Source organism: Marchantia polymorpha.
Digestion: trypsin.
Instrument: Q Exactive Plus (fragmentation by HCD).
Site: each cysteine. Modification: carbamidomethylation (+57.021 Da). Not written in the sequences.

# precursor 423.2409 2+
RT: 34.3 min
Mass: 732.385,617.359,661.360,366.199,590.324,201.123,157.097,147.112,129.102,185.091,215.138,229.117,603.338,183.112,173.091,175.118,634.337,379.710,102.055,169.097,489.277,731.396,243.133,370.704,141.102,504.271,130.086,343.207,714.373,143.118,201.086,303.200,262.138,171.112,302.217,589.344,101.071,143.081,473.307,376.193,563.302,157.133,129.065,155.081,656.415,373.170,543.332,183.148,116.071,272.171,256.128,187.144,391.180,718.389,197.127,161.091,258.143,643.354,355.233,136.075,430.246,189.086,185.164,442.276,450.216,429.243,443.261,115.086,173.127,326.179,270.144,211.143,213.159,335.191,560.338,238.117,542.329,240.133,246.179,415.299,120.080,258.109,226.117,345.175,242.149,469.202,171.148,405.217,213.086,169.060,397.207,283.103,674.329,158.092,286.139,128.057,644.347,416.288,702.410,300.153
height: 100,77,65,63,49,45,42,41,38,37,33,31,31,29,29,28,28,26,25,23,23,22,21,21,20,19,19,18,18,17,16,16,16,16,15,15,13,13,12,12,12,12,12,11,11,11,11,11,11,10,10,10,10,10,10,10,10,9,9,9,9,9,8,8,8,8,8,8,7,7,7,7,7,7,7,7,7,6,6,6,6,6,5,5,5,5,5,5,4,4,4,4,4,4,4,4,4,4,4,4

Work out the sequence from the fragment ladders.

The neutral mass of the precursor (m/z 423.2409, 2+) is 844.467 Da.

y series, C-terminal residue first, counted from water plus a proton (19.018):
y1 147.112: +128.094 = K
y2 246.179: +99.067 = V
y3 303.200: +57.021 = G
y4 416.288: +113.088 = L/I
y5 473.307: +57.019 = G
y6 560.338: +87.031 = S
y7 617.359: +57.021 = G
y8 732.385: +115.026 = D
What is left from the last y ion to MH+: 113.09 = L/I

The b series goes from the N-terminus, and its starting value is a proton (1.007):
b2 229.117: +228.110 = possibly D + L/I, or E + V, or M + P (order not shown)
b3 286.139: +57.022 = G
b4 373.170: +87.031 = S

The peptide that matches is LDGSGLGVK, with a calculated mass of 844.465 Da. The mass differences alone cannot distinguish L from I.

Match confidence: 0.99
Peak annotations:
  147.112 y1
  246.179 y2
  303.200 y3
  416.288 y4
  473.307 y5
  560.338 y6
  617.359 y7
  732.385 y8
  229.117 b2
  286.139 b3
  373.170 b4
  129.102 y1-H2O
  130.086 y1-NH3
  542.329 y6-H2O
  714.373 y8-H2O
  201.123 a2
  258.143 a3
  345.175 a4